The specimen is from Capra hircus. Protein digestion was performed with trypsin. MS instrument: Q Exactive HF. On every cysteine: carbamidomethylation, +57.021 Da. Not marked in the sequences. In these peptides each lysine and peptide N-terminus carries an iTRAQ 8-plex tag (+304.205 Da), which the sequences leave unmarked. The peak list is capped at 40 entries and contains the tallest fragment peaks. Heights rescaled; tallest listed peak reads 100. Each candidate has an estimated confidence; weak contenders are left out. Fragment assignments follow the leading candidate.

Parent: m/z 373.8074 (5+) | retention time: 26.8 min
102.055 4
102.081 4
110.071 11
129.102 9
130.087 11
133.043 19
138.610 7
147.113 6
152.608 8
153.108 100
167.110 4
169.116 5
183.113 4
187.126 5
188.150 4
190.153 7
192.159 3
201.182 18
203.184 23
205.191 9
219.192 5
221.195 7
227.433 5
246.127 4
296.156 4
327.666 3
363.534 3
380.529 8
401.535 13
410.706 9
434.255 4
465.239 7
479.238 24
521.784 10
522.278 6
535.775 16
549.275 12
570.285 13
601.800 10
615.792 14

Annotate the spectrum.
[(102.06, "imm E"), (110.07, "imm H"), (133.04, "imm C(cam)"), (410.71, "b4++"), (434.26, "b1"), (479.24, "b5++"), (522.28, "int(DRHL)"), (535.78, "b6++"), (549.28, "b2"), (615.79, "b7++")]

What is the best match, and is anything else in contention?
EDDRHLCLAK
Reliability: 98%

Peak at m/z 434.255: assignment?
Identity of m/z 434.255: b1 - the first residue (E), charge 1+.